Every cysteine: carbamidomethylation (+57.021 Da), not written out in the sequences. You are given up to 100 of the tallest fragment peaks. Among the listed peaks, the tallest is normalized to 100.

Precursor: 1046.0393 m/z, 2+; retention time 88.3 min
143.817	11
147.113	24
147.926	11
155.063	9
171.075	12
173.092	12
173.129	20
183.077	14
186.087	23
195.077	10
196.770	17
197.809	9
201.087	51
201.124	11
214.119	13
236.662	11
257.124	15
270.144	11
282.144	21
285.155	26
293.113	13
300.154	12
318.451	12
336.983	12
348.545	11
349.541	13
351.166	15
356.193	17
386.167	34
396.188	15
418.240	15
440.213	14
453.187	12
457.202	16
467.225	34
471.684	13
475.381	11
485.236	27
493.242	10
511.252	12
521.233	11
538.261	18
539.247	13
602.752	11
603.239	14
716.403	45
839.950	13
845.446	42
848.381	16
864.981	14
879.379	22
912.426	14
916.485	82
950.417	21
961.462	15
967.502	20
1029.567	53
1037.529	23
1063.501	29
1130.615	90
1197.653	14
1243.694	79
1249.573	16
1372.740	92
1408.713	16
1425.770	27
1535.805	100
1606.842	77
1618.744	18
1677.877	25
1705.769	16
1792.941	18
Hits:
1. EAVNAAYELTLAEGNRLEK - 99%
PTMs: none
Elemental formula: C90H147N25O32
Monoisotopic mass: 2090.0644 Da
Precursor error: -0.2 ppm
Species: Dicentrarchus labrax
Residues whose order the peaks leave open: E1-A2, G14-E18
Assigned peaks: y1 at 147.113 | a2 at 173.092 | b2-H2O at 183.077 | int(NA) at 186.087 | b2 at 201.087 | int(VN) at 214.119 | int(NAA) at 257.124 | b3-H2O at 282.144 | int(AVN) at 285.155 | int(YE) at 293.113 | b3 at 300.154 | int(AVNA) at 356.193 | b4-H2O at 396.188 | b5-H2O at 467.225 | b5 at 485.236 | b6-H2O at 538.261 | b6-NH3 at 539.247 | y6 at 716.403 | y7 at 845.446 | b8 at 848.381 | y8 at 916.485 | b9 at 961.462 | y9 at 1029.567 | precursor-NH3++ at 1037.529 | y10 at 1130.615 | y11 at 1243.694 | y12 at 1372.740 | y13 at 1535.805 | y14 at 1606.842 | y15 at 1677.877

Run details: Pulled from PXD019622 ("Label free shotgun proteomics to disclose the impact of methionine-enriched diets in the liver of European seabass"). Biological source: Dicentrarchus labrax. Digestion was done with trypsin. Tandem mass spectra were obtained on Q Exactive.